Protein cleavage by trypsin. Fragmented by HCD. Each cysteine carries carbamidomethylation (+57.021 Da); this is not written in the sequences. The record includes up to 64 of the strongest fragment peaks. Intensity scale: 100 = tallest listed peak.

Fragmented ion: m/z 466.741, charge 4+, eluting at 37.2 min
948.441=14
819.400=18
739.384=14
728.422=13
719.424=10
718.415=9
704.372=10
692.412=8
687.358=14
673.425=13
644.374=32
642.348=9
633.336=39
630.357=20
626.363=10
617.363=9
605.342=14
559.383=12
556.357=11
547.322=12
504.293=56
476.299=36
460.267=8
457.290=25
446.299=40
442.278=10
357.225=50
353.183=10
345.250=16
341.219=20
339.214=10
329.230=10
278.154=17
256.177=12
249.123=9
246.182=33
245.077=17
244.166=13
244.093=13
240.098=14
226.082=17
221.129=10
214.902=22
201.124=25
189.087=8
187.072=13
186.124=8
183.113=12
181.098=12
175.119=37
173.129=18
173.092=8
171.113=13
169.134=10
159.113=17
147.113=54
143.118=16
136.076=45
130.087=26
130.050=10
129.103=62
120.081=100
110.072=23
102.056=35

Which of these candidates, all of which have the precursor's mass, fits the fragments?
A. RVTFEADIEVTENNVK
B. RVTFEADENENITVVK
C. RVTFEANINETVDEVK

B, that is, RVTFEADENENITVVK.

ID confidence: 0.99
Ion assignments: 147.113: y1, 246.182: y2, 345.250: y3, 173.129: y3²⁺, 446.299: y4, 559.383: y5, 673.425: y6, 256.177: b2, 357.225: b3, 504.293: b4, 633.336: b5, 704.372: b6, 819.400: b7, 948.441: b8, 129.103: y1-H2O, 130.087: y1-NH3, 339.214: b3-H2O, 329.230: a3, 476.299: a4, 605.342: a5, 183.113: VT-H2O internal, 187.072: AD internal, 201.124: VT internal, 221.129: TF-CO internal, 226.082: EN-H2O internal, 244.093: EN internal, 245.077: DE internal, 249.123: TF internal, 102.056: E immonium, 120.081: F immonium